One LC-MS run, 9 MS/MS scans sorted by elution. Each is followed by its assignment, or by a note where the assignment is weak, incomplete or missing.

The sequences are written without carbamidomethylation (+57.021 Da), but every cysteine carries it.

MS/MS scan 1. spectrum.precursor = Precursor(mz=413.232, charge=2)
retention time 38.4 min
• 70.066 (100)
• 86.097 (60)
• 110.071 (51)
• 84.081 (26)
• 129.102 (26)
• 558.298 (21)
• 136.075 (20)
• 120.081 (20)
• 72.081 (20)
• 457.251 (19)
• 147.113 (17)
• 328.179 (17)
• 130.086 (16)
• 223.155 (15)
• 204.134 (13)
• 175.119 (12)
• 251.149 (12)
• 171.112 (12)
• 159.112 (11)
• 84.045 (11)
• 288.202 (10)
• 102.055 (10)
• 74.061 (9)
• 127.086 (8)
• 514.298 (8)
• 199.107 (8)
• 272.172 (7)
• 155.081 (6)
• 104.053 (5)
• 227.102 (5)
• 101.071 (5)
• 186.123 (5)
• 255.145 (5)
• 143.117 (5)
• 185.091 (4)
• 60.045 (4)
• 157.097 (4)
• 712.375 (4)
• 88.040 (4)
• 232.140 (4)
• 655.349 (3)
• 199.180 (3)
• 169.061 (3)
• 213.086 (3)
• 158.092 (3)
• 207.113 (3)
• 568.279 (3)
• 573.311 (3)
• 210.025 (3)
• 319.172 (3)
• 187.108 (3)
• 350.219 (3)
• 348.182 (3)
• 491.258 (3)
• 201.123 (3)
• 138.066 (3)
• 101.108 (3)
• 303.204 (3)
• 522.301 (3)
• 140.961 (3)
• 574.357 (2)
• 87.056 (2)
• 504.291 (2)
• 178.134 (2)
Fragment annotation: 175.119 y1, 272.172 y2, 457.251 y4, 558.298 y5, 655.349 y6, 328.179 y6^2+, 712.375 y7, 171.112 b2, 158.092 y1-NH3, 255.145 y2-NH3, 319.172 y6-H2O^2+, 143.117 a2, 70.066 immonium P, 74.061 immonium T, 84.045 immonium Q-NH3, 86.097 immonium L/I, 101.071 immonium Q
Candidate peptides: {"LGPTGQPR": "99%"}
Modified residues: none | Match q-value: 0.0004 | Observed mass: 824.449 Da

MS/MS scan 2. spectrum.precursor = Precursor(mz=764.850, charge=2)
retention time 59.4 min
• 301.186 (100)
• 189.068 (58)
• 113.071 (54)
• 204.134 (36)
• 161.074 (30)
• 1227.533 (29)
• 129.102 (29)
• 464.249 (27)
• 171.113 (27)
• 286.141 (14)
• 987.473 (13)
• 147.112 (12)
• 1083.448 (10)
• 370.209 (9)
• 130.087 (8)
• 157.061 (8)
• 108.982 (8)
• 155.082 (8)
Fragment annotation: 147.112 y1, 204.134 y2, 301.186 y3, 464.249 y4, 189.068 b2, 129.102 y1-H2O, 130.087 y1-NH3, 161.074 a2, 155.082 int. PG, 171.113 int. IG
Candidate peptides: {"GMIGSSESTTNYPGK": "90%"}
Modified residues: none | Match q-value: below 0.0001 | Observed mass: 1527.685 Da

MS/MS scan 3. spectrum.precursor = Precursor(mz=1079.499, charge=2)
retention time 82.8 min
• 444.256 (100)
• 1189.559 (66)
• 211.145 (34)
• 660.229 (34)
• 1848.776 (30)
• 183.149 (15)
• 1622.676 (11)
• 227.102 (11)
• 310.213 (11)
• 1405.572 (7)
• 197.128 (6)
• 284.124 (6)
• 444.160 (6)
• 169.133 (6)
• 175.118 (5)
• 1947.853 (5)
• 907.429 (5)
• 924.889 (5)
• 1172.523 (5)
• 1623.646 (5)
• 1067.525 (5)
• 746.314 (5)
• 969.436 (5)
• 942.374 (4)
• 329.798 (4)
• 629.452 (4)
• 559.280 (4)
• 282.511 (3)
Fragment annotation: 175.118 y1, 444.256 y4, 559.280 y5, 907.429 y8, 1189.559 y11, 1622.676 y15, 1848.776 y17, 924.889 y17^2+, 1947.853 y18, 211.145 b2, 310.213 b3, 969.436 b9, 1172.523 y11-NH3, 183.149 a2, 169.133 int. PV-CO, 197.128 int. PV, 227.102 int. PE, 284.124 int. PEG, 660.229 int. PEGCTD
Candidate peptides: {"IPVPEGCTDPNASNFDPTAR": "90%"}
Modified residues: only the fixed ones | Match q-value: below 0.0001 | Observed mass: 2156.983 Da

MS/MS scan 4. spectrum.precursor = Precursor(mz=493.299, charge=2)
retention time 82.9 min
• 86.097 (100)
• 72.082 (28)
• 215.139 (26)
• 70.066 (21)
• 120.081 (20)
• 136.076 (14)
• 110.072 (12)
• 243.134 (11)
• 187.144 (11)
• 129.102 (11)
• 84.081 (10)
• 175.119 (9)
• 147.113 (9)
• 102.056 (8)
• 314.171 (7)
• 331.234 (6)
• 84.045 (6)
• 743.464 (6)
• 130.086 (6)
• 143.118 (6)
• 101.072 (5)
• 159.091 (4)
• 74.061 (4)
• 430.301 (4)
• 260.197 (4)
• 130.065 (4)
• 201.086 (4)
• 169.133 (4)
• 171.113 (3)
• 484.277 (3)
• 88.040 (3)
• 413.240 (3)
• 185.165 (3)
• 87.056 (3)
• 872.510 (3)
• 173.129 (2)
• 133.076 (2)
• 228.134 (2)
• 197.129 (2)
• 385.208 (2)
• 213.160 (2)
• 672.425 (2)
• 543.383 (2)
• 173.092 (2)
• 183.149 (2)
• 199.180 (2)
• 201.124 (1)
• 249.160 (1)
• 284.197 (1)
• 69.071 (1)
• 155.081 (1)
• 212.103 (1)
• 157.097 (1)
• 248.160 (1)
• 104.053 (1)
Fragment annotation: 147.113 y1, 260.197 y2, 331.234 y3, 430.301 y4, 543.383 y5, 672.425 y6, 743.464 y7, 872.510 y8, 243.134 b2, 314.171 b3, 129.102 y1-H2O, 130.086 y1-NH3, 215.139 a2, 143.118 int. VA-CO, 171.113 int. VA, 173.092 int. EA-CO, 185.165 int. IV-CO, 201.086 int. EA, 213.160 int. IV, 284.197 int. IVA, 413.240 int. AEIV, 72.082 immonium V, 84.045 immonium E-H2O, 84.081 immonium K-NH3, 86.097 immonium L/I, 102.056 immonium E
Candidate peptides: {"LEAEIVALK": "99%"}
Modified residues: none | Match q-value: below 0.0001 | Observed mass: 984.583 Da

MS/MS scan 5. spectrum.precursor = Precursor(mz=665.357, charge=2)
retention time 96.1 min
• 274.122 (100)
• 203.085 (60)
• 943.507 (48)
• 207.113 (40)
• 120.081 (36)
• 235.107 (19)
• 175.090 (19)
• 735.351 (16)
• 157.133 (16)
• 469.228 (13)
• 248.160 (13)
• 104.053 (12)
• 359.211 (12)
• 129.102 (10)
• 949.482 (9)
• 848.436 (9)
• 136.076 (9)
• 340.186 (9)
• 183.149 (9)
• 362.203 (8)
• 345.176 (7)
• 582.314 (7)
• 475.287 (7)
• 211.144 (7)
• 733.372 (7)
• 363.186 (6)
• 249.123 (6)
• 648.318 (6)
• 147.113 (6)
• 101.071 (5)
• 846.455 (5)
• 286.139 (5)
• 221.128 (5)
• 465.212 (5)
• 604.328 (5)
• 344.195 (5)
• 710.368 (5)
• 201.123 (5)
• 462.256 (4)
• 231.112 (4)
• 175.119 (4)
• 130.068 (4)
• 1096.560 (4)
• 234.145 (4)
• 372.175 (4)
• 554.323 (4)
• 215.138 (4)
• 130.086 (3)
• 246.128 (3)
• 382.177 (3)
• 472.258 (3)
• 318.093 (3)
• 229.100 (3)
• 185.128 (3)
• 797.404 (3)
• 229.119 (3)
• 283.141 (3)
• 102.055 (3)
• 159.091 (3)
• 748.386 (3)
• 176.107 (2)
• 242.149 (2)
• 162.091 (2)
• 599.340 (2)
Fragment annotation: 147.113 y1, 234.145 y2, 362.203 y3, 475.287 y4, 604.328 y5, 733.372 y6, 846.455 y7, 943.507 y8, 472.258 y8^2+, 203.085 b2, 274.122 b3, 1096.560 b10, 129.102 y1-H2O, 130.086 y1-NH3, 344.195 y3-H2O, 345.176 y3-NH3, 175.090 a2, 246.128 a3, 157.133 int. AI-CO, 183.149 int. IP-CO, 185.128 int. AI, 211.144 int. IP, 242.149 int. LQ, 340.186 int. PLE, 372.175 int. LEE, 469.228 int. PLEE, 582.314 int. PLEEL, 710.368 int. PLEELQ, 101.071 immonium Q, 102.055 immonium E, 104.053 immonium M
Candidate peptides: {"MAAIPLEELQSK": "99%"}
Modified residues: none | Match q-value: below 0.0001 | Observed mass: 1328.699 Da
Likely interfering peptide: SFFTISGEVDTK (2+), giving 235.107 b2, 248.160 y2, 363.186 y3, 382.177 b3, 462.256 y4, 648.318 y6, 735.351 y7, 848.436 y8, 949.482 y9

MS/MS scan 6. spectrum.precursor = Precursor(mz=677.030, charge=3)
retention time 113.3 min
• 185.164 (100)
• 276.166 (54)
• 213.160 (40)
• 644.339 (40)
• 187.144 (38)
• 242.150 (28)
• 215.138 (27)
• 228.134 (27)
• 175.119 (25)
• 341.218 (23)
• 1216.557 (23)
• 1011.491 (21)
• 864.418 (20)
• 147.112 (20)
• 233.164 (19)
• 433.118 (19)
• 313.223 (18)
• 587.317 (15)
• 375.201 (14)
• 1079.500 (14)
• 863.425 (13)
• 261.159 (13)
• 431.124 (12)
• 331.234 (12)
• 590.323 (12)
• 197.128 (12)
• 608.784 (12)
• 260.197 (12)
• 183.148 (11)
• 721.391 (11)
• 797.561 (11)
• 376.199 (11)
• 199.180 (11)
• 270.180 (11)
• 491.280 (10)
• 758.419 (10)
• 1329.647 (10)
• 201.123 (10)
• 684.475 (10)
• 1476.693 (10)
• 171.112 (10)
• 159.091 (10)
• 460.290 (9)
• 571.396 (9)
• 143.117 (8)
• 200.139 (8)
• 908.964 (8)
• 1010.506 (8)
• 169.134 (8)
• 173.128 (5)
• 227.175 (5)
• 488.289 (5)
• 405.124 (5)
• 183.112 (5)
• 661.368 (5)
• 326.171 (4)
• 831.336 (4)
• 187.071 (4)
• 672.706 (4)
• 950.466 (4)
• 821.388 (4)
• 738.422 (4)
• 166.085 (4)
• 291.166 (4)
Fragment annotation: 147.112 y1, 260.197 y2, 331.234 y3, 721.391 y6, 1079.500 y9, 1216.557 y10, 608.784 y10^2+, 1329.647 y11, 908.964 y16^2+, 213.160 b2, 341.218 b4, 313.223 y3-H2O, 185.164 a2, 228.134 int. VAG, 242.150 int. AGL, 270.180 int. GLV
Candidate peptides: {"LVAGLVFLHENDFNEALK": "99%"}
Modified residues: none | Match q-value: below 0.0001 | Observed mass: 2028.068 Da

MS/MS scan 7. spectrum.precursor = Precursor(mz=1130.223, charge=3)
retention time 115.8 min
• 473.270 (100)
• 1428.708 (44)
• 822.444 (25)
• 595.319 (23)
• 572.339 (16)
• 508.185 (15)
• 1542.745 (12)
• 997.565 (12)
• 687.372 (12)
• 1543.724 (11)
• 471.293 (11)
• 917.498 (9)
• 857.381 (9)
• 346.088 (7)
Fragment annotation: 473.270 y5, 572.339 y6, 687.372 y7, 1428.708 y14, 1542.745 y15, 508.185 b4-H2O
Candidate peptides: {"CTYTVWAASVPVGGGVQLNPGQSWSVDVPAGTK": "60%", "something else": "40%"}
Observed mass: 3387.647 Da

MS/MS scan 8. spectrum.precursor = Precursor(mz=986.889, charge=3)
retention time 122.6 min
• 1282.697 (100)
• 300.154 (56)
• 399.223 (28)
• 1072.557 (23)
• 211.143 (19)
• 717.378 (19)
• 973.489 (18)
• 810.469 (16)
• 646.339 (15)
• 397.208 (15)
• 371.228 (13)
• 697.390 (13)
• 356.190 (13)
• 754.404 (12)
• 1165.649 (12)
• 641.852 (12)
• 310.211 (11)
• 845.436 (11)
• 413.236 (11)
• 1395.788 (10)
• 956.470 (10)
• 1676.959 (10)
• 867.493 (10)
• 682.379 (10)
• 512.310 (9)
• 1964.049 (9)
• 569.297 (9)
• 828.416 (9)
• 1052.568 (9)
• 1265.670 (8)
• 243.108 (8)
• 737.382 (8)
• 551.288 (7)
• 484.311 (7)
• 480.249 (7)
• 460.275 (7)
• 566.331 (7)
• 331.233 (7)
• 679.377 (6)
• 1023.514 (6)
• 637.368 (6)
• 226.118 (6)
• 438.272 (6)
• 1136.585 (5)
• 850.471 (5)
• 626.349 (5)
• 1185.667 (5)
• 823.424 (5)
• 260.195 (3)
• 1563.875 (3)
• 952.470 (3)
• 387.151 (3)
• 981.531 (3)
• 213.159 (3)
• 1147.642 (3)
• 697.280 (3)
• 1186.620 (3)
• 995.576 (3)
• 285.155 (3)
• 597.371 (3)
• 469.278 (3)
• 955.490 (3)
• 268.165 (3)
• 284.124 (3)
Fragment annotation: 260.195 y2, 331.233 y3, 460.275 y4, 646.339 y6, 717.378 y7, 845.436 y8, 973.489 y9, 1072.557 y10, 1185.667 y11, 1282.697 y12, 641.852 y12^2+, 1395.788 y13, 1964.049 y19, 300.154 b3, 399.223 b4, 512.310 b5, 754.404 b8, 867.493 b9, 995.576 b10, 1563.875 b16, 1676.959 b17, 828.416 y8-NH3, 955.490 y9-H2O, 956.470 y9-NH3, 1265.670 y12-NH3, 737.382 b8-NH3, 850.471 b9-NH3, 566.331 b12-H2O^2+, 371.228 a4, 484.311 a5, 211.143 int. LP, 213.159 int. VI, 243.108 int. GNA, 268.165 int. PGI, 285.155 int. IGN, 310.211 int. PIV, 356.190 int. VQQ, 387.151 int. AGEE, 397.208 int. PGIE, 413.236 int. AEVI, 438.272 int. PIVQ, 469.278 int. IVQQ, 637.368 int. PIVQQA
Candidate peptides: {"VAEVIGNALKPGIETALPIVQQAGEEALK": "99%"}
Modified residues: none | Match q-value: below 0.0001 | Observed mass: 2957.645 Da

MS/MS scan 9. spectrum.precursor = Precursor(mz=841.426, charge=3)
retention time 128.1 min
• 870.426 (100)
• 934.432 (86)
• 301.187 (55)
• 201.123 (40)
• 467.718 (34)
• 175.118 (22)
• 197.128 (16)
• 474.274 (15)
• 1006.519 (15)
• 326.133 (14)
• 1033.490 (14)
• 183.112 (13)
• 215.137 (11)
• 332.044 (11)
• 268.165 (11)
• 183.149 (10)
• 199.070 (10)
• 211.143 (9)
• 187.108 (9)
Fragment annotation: 175.118 y1, 474.274 y4, 934.432 y8, 467.718 y8^2+, 1033.490 y9, 870.426 y8-CH4SO
Candidate peptides: {"LGTEITVVEFASEIVPTM(+15.99)DAEVR": "60%", "something else": "40%"}
Observed mass: 2521.256 Da

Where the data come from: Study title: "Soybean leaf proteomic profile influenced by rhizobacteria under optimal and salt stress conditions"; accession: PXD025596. organism=Glycine max. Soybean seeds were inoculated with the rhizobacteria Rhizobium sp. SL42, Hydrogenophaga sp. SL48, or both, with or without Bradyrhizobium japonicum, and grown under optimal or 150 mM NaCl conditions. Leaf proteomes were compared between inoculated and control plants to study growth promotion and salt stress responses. Sample conditions: material: leaf; setting: growth chamber, vermiculite; time: 28 days after planting. Protease: trypsin. Note that the instrument was Q Exactive HF.